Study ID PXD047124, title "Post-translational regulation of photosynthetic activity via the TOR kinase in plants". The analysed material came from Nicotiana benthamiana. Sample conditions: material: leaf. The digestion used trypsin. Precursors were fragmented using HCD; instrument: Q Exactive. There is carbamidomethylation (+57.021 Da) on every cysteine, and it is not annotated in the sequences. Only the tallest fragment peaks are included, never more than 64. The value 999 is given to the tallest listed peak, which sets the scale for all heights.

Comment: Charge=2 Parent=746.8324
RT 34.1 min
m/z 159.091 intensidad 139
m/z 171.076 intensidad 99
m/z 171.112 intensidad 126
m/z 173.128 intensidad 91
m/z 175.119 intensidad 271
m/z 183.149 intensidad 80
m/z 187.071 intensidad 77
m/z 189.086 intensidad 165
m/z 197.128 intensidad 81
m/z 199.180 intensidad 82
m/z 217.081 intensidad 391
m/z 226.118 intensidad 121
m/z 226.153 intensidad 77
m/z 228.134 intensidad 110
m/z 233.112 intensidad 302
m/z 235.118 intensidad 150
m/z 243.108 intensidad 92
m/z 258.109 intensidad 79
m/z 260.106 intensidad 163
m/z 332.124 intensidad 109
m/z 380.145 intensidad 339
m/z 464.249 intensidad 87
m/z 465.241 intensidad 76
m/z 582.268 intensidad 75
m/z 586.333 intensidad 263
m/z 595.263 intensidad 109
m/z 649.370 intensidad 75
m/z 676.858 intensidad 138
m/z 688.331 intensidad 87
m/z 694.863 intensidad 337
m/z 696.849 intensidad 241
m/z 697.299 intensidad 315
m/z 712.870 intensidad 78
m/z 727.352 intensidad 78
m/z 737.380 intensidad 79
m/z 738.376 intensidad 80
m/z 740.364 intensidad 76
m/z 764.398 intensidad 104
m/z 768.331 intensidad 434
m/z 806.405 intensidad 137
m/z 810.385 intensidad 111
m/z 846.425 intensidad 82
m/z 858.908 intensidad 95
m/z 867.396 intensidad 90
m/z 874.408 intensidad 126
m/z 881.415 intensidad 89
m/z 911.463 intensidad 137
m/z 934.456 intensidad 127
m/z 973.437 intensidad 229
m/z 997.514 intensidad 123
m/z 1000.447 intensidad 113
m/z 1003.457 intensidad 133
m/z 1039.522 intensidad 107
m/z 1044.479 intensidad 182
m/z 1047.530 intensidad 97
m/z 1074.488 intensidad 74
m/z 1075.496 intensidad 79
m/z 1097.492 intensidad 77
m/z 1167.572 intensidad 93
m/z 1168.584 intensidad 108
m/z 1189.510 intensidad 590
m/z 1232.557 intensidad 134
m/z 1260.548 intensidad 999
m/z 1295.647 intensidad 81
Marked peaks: 233.112 (y2) | 1000.447 (y9) | 217.081 (b2) | 380.145 (b3) | 727.352 (b6) | 874.408 (b7) | 1003.457 (b8) | 1074.488 (b9) | 1189.510 (b10) | 595.263 (b10++) | 1260.548 (b11) | 189.086 (a2) | 1232.557 (a11) | 258.109 (internal ADA) | 582.268 (internal PHFEA) | 1075.496 (b9 13C)
Leading candidate: TDYLPHFEADAVD (prob. 99%)
Modifications: none
Elemental formula: C67H93N15O24
Precursor mass error: -1.0 ppm
Bond coverage: 9 of 12
Observed mass: 1491.650 Da
Residues the ladder does not order: T1-D2, P5-H6, V12-D13